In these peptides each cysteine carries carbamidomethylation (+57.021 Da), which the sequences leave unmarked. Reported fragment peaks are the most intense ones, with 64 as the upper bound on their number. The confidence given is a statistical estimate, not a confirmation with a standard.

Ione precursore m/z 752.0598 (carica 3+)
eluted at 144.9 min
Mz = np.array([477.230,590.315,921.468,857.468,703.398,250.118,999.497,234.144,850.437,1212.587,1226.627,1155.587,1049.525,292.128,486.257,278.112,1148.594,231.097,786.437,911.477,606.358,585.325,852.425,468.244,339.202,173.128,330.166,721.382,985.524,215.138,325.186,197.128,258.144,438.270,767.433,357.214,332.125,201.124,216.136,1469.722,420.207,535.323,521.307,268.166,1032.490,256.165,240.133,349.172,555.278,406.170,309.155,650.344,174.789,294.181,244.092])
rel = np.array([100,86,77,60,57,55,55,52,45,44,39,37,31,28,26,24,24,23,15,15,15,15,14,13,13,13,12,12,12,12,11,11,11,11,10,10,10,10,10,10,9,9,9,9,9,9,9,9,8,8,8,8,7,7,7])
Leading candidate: AALTEVSLGSIYQAM[Oxidation]ILGADSK [99%]
Modifications: oxidation on M15; Molecular formula: C98H164N24O34S; Explained intensity: 71%; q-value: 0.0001; Order not fixed by the main ion series: A1-L3, S7-L8, G9-I11, S21-K22
Fragment matches: 173.128 [int SL-28], 197.128 [int LT-18], 201.124 [int SL], 215.138 [int LT], 216.136 [y2-18], 231.097 [int TE], 234.144 [y2], 240.133 [int SLG-18], 244.092 [int GAD], 256.165 [b3], 258.144 [int SLG], 292.128 [int YQ], 330.166 [int TEV], 339.202 [b4-18], 349.172 [y3], 357.214 [b4], 420.207 [y4], 468.244 [b5-18], 477.230 [y5], 486.257 [b5], 585.325 [b6], 590.315 [y6], 703.398 [y7], 767.433 [b8-18], 786.437 [y8-64], 850.437 [y8], 857.468 [y9-64], 911.477 [b10-18], 921.468 [y9], 985.524 [y10-64], 1032.490 [y10-17], 1049.525 [y10], 1148.594 [y11-64], 1212.587 [y11], 1469.722 [y14]
Apparently also in the isolation window: NYAGVFMDAGLAFK (2+, m/z 752.37): 278.112 [b2], 294.181 [y2], 406.170 [b4], 535.323 [y5], 606.358 [y6], 721.382 [y7], 852.425 [y8], 999.497 [y9], 1155.587 [y11], 1226.627 [y12]

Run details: Proteolysis was carried out with trypsin. The peptides were measured on Q Exactive Plus.